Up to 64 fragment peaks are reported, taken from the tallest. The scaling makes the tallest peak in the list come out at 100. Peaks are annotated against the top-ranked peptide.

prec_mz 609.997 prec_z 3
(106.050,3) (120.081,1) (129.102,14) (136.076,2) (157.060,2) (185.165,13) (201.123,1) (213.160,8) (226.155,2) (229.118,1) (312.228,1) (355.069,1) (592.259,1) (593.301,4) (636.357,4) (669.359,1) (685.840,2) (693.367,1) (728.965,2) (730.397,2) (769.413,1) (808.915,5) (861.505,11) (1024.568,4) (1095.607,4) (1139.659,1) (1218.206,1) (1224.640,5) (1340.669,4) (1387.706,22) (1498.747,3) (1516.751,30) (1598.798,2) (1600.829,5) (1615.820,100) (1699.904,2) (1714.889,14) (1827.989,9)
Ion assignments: y13 at 1615.820 | y12 at 1516.751 | y11 at 1387.706 | y14 at 1714.889 | a2 at 185.165 | y7 at 861.505 | b2 at 213.160 | y10 at 1224.640 | y5 at 636.357 | y9 at 1095.607 | y8 at 1024.568 | y12-18 at 1498.747 | Imm-Y at 136.076 | y13-17 at 1598.798 | y11-17^2 at 685.840 | internal PK at 226.155 | internal VE at 229.118 | b3 at 312.228 | internal VE-28 at 201.123
Candidates:
1) LVVEYEAYPKPVHRQ - 99%
Calculated mass: 1826.9679 Da
Share of listed intensity explained: 79%
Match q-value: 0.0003
Observed mass: 1826.969 Da

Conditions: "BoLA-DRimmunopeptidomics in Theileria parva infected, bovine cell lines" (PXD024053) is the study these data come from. The sample comes from Bos taurus. No protease digestion was performed before the peptides were measured.